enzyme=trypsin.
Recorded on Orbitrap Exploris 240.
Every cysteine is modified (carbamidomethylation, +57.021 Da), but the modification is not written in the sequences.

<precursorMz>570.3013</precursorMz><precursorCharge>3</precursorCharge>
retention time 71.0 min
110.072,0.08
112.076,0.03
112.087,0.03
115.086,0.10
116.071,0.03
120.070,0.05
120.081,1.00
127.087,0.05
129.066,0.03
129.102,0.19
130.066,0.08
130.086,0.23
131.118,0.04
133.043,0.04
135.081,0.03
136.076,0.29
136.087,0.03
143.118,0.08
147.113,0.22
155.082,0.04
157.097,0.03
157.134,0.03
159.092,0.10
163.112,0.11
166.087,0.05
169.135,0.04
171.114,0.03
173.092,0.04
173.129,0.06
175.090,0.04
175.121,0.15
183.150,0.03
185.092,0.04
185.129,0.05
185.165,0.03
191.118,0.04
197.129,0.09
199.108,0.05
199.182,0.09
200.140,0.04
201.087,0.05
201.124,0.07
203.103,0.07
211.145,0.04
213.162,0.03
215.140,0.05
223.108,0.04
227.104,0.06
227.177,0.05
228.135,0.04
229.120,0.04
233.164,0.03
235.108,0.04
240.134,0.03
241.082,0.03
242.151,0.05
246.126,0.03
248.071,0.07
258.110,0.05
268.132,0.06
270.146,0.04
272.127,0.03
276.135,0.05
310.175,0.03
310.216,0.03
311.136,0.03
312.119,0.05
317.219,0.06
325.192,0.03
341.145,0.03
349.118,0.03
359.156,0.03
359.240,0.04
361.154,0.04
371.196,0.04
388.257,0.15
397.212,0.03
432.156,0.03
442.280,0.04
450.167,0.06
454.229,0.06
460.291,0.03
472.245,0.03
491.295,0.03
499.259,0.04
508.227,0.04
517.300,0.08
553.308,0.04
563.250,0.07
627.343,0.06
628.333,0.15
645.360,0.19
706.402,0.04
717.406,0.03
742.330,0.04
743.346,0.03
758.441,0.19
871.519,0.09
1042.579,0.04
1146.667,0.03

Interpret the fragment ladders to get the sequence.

The 3+ precursor at m/z 570.3013 corresponds to a neutral mass of 1707.882 Da.

y series, read from the C-terminus, beginning at water plus a proton (19.018):
y1 147.113: +128.095 = K
y3 317.219: +170.106 = tentatively A + V, or G + L/I, order unknown
y4 388.257: +71.038 = A
y5 517.300: +129.043 = E
y6 645.360: +128.060 = Q
y7 758.441: +113.081 = L/I
y8 871.519: +113.078 = L/I
Whole peptide (MH+) minus the last y ion: 837.37 = a stretch that the mass alone does not identify

b ions read from the N-terminal end; the starting point is a proton (1.007):
b2 203.103: +202.096 = tentatively A + M, or T + T, order unknown
b4 450.167: +247.064 = tentatively C(+57.02) + S, order unknown
b5 563.250: +113.083 = L/I

Given the precursor mass, the b ion at 563.250 and the y ion at 871.519 break bonds that are 275.13 apart: tentatively F + Q, or K + M(+15.99), order unknown

Sequence with mass gaps: [gap 202.096][gap 247.064]L[gap 275.13]LLQEA[gap 170.106]K. Read L as L or I.

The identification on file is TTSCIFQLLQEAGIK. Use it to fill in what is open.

TT accounts for the 202.096 gap (calc. 202.095).
SC[Carbamidomethyl] accounts for the 247.064 gap (calc. 247.063).
FQ accounts for the 275.13 gap (calc. 275.127).
GI accounts for the 170.106 gap (calc. 170.106).
The peptide's calculated mass is 1707.887 Da.

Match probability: 0.99
Identified fragments: 120.081 imm. F | 130.086 y1-NH3 | 147.113 y1 | 129.102 y1-H2O | 758.441 y7 | 645.360 y6 | 628.333 y6-NH3 | 388.257 y4 | 871.519 y8 | 199.182 internal LL-CO | 143.118 internal GI-CO | 517.300 y5 | 248.071 internal SC | 563.250 b5 | 203.103 b2 | 627.343 y6-H2O | 317.219 y3 | 450.167 b4 | 276.135 internal FQ | 258.110 internal QE | 201.087 internal EA | 242.151 internal QL | 227.177 internal LL | 371.196 internal LQE | 185.092 b2-H2O | 361.154 internal SCI | 173.092 internal EA-CO | 133.043 imm. C(cam) | 508.227 internal SCIF | 432.156 b4-H2O | 129.066 internal AG | 1146.667 y10 | 171.114 internal GI | 349.118 internal TSC | 491.295 y9-H2O 2+ | 272.127 b3-H2O